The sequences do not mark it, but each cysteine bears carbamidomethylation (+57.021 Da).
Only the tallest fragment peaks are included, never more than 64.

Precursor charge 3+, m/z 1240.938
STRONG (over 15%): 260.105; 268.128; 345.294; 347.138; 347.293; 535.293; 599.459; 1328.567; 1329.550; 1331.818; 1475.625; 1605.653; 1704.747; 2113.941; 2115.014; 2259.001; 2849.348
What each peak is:
y10 1328.57
y11 1475.63
y17 2113.94
b2 260.11
b3 347.14
Putative peptide: MQSPTIAAAPVLGNANAPVTIVEFGDYLCTFCHR
ID confidence: tentative
Measured neutral mass: 3719.792 Da

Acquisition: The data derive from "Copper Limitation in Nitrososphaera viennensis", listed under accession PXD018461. The sample was taken from Nitrososphaera viennensis EN76. Peptides were produced with trypsin as the protease. The data come from Q Exactive Plus. Fragments with a clear isotope pattern were recalculated as singly charged ions.